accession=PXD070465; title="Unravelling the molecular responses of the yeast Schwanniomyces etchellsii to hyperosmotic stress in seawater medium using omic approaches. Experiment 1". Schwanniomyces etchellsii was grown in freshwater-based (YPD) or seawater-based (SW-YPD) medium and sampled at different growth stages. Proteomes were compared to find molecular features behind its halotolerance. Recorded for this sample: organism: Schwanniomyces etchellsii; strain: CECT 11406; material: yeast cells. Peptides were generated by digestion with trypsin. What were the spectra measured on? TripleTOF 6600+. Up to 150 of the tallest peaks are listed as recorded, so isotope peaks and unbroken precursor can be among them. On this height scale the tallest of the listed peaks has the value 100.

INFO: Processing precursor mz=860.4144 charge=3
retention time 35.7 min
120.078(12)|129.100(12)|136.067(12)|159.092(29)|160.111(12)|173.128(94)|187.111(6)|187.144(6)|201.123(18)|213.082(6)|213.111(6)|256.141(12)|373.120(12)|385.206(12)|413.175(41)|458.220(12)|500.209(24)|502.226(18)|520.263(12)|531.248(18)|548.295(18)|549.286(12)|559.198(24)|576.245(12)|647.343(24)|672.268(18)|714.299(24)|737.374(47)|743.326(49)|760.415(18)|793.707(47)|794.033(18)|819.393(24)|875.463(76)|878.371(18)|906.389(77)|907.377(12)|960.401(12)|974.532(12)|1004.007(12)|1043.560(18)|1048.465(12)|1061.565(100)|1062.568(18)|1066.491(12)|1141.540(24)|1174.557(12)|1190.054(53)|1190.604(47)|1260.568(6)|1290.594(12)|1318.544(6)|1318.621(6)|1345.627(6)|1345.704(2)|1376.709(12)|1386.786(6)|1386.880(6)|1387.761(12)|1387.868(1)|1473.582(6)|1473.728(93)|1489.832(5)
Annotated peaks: 1061.57 = y9 | 173.13 = a2 | 1473.73 = y12 | 875.46 = y7 | 1190.05 = y19²⁺ | 1190.60 = y10 | 737.37 = y12²⁺ | 793.71 = y19³⁺ | 159.09 = immonium W | 559.20 = internal-PDC[Carbamidomethyl]W | 647.34 = y5 | 1141.54 = y18²⁺ | 201.12 = b2 | 1043.56 = y9-H2O | 1062.57 = y9 iso1 | 373.12 = internal-PDC[Carbamidomethyl] | 576.25 = internal-YPWE | 974.53 = y8 | 1004.01 = y16²⁺
Top hit: TVPDC[Carbamidomethyl]WIAYPWESVDIVYHTK (high, 99%)
Theoretical neutral mass: 2578.2202 Da
Precursor error: +0.4 ppm
Matched intensity: 54%
Bond coverage: 9 of 20
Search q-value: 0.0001
Observed mass: 2578.221 Da
Residues whose order the peaks leave open: T1-V2, D4-C5, W6-Y9, P10-W11, D15-I16, V17-K21